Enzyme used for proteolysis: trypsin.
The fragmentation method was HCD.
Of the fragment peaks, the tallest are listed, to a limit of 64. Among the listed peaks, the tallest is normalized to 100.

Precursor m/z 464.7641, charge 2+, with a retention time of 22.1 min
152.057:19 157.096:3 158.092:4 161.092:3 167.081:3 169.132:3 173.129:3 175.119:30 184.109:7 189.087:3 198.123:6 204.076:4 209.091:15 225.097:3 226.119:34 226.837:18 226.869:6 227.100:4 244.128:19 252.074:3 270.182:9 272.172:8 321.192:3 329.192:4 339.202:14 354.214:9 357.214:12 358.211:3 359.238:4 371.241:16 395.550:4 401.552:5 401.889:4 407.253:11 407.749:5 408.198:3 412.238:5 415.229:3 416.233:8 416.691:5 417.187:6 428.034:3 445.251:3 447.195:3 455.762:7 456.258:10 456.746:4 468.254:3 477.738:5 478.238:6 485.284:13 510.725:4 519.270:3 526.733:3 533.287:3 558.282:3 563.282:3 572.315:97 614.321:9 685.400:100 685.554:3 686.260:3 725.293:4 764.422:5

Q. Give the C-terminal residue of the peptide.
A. R, that is, arginine.

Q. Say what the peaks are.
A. [(175.119, "y1 +R"), (371.241, "y3 +PV"), (485.284, "y4 +N"), (572.315, "y5 +S"), (685.400, "y6 +L"), (407.253, "y7 2+ +K"), (244.128, "b2 +DK"), (357.214, "b3 +L"), (158.092, "y1-NH3"), (354.214, "y3-NH3"), (468.254, "y4-NH3"), (226.119, "b2-H2O"), (227.100, "b2-NH3"), (339.202, "b3-H2O"), (455.762, "prec-H2O 2+")]

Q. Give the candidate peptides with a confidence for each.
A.
1) DKLSNPVR - almost certain

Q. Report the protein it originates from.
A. Phosphoglycerate kinase (pgk, Q8XD03), residues 83 to 90.

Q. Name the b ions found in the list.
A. b2 and b3.